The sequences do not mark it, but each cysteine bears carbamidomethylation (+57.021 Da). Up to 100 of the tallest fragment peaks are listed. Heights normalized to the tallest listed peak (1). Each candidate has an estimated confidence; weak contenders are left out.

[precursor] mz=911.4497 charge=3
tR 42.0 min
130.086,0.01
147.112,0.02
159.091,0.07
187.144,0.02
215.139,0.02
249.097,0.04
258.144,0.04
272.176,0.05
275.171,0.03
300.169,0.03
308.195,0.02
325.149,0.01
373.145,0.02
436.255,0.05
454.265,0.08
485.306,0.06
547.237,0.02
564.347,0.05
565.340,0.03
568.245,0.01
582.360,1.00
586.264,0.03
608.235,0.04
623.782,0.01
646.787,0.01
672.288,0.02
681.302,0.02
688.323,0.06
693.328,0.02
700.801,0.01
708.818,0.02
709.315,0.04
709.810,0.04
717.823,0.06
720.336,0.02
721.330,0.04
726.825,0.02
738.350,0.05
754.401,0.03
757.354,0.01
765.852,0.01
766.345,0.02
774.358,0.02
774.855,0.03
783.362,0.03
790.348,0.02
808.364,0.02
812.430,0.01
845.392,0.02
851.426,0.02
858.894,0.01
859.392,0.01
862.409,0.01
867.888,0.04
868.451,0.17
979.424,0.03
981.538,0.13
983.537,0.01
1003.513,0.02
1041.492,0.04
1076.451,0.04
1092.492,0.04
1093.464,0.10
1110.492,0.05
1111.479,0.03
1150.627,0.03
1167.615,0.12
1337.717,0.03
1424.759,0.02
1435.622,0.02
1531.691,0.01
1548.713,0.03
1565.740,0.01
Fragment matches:
ion	m/z
y(1)	147.112
y(2)	275.171
y(4)	485.306
y(5)	582.360
y(7)	754.401
y(8)	868.451
y(9)	981.538
y(10)	1167.615
y(12)	1337.717
y(13)	1424.759
b(5)	568.245
b(7)	738.350
b(11)	1110.492
b(15)(2+)	726.825
b(16)	1565.740
b(16)(2+)	783.362
y(1)-NH3	130.086
y(2)-NH3	258.144
y(5)-NH3	565.340
y(8)-NH3	851.426
b(2)-NH3	249.097
b(6)-NH3	608.235
b(7)-H2O	720.336
b(7)-NH3	721.330
b(8)-NH3	808.364
b(10)-NH3	979.424
b(11)-H2O	1092.492
b(11)-NH3	1093.464
b(11)-NH3(2+)	547.237
b(15)-NH3	1435.622
b(15)-H2O(2+)	717.823
b(16)-NH3	1548.713
b(16)-H2O(2+)	774.358
b(16)-NH3(2+)	774.855
b(17)-NH3(2+)	867.888
internal-LW-CO	272.176
internal-LW	300.169
internal-PPL	308.195
internal-SGNN	373.145
internal-PPLQ	436.255
imm. W	159.091
Candidate: QHSTNGLSGNNPTSGLWINGDPPLQK
Reliability: confident, 99%
Modifications: none
Calculated monoisotopic mass: 2731.3314 Da
Precursor mass error: -1.5 ppm
Share of listed intensity explained: 77%
Bonds covered: 14 of 25
Source protein: Ubiquitin carboxyl-terminal hydrolase 38 (USP38, Q8NB14)
Organism: Homo sapiens
Stretches of unproven order: Q1-N5, G6-L7, S8-N11, P12-T13, G20-D21, P23-L24

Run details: The sample was prepared from Homo sapiens. Proteolysis was carried out with trypsin. The data were collected using HCD fragmentation.